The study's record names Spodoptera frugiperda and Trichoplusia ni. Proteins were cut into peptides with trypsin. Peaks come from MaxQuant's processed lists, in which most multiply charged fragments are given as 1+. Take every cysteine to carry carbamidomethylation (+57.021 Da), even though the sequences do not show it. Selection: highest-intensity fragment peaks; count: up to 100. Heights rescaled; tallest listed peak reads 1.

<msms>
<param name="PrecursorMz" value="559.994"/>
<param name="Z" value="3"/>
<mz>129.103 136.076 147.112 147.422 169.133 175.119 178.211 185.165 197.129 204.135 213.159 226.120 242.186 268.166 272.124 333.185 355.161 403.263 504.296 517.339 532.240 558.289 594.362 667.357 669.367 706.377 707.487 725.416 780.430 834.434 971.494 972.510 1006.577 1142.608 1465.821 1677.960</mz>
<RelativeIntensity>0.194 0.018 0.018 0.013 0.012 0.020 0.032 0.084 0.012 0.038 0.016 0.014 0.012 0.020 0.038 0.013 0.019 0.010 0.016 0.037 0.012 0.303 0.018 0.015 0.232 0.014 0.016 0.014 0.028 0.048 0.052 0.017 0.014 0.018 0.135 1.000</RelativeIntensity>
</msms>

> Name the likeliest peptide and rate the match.
1. VLKPVAVHYIPQEGK | 0.99

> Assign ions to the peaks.
129.103 is y1-H2O+; 136.076 is Imm-Y; 147.112 is y1+; 185.165 is a2+; 204.135 is y2+; 213.159 is b2+; 268.166 is internal-PVA; 355.161 is internal-PQE; 504.296 is b9++; 558.289 is y5+; 667.357 is internal-PVAVHY; 669.367 is y12++; 707.487 is b7+; 834.434 is y7+; 971.494 is y8+; 1465.821 is y13+; 1677.960 is precursor+

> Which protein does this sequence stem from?
39S ribosomal protein L28, mitochondrial (LOC113508020, A0A7E5X0T5, Trichoplusia ni), residues 43 to 57.

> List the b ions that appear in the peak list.
b2, b7 and b9.

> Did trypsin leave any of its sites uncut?
Missed sites: 0.

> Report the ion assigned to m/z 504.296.
Ion: b9++. m/z: 504.296. Corresponds to the first 9 residues (VLKPVAVHY), charge 2+.